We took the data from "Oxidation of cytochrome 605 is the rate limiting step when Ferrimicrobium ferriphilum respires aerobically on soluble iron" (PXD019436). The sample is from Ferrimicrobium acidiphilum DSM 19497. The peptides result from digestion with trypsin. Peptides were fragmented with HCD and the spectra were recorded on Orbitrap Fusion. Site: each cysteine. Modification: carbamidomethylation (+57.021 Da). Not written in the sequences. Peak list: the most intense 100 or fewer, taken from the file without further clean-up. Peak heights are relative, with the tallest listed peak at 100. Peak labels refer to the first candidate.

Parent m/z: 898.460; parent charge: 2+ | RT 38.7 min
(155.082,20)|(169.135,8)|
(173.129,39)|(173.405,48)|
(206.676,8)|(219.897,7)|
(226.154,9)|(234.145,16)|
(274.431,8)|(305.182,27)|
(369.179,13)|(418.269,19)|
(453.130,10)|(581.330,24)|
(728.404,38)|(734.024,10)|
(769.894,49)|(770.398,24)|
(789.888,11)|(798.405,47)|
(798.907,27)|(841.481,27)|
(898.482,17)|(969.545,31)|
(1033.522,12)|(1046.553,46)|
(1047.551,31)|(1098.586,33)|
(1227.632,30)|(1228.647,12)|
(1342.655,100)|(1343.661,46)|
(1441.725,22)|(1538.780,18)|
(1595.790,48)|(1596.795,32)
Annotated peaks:
- y2, 234.145
- y3, 305.182
- y4, 418.269
- y5, 581.330
- y6, 728.404
- y7, 841.481
- y8, 969.545
- y9, 1098.586
- y10, 1227.632
- y11, 1342.655
- y12, 1441.725
- y13, 1538.780
- y13^2, 769.894
- y14, 1595.790
- y14^2, 798.405
- y14-NH3^2, 789.888
- a2, 173.129
- int GP, 155.082
- int GPVD, 369.179
- y13^2 iso1, 770.398
- y14^2 iso1, 798.907
- y11 iso1, 1343.661
- y14 iso1, 1596.795
ID: TVGPVDEEQLFYLASK, 99%
Calculated monoisotopic mass: 1794.9040 Da; Backbone bonds with an ion: 13 of 15; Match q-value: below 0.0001; Source protein: FeS cluster assembly protein SufD (sufD, A0A0D8FYZ7); Protein positions: 342-357; Protein's organism: Ferrimicrobium acidiphilum